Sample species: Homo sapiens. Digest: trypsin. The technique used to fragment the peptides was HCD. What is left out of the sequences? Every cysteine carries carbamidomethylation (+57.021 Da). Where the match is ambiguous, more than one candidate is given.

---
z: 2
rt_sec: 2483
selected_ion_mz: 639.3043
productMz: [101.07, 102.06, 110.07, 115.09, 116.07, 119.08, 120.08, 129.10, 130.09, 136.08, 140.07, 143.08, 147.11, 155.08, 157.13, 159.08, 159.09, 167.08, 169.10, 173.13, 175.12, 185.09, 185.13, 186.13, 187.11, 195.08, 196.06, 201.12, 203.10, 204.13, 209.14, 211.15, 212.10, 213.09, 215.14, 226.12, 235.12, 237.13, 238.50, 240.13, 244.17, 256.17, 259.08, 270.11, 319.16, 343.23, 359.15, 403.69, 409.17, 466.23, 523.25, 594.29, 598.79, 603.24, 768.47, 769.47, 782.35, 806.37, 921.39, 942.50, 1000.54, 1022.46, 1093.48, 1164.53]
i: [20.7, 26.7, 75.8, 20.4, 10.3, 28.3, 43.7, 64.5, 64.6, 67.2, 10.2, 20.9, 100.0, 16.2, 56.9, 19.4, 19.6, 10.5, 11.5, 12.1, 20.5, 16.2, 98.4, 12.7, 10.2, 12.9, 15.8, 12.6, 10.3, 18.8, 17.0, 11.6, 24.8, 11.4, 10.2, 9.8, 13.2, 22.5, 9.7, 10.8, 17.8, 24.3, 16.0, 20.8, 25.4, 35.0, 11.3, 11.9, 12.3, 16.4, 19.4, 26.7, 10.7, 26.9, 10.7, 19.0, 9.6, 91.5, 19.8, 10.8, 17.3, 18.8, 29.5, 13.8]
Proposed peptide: LAATDPDAGFN[Deamidated]GK
Conf.: near certain
Theoretical neutral mass: 1276.5935 Da; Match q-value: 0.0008; Protein's organism: Homo sapiens; Observed mass: 1276.594 Da
Interpreted peaks:
147.11  y1
185.13  b2
806.37  y8
130.09  y1-17
129.10  y1-18
157.13  a2
120.08  immonium F
1093.48  y11
603.24  int(PDAGFN[Deamidated])
594.29  y6
319.16  y3
256.17  b3
143.08  int(AA)
115.09  int(AA-28)
921.39  y9
523.25  y5
204.13  y2
1022.46  y10
466.23  y4
185.09  int(DP-28)
1164.53  y12
403.69  y8^2
213.09  int(DP)
359.15  int(AATD)
187.11  y2-17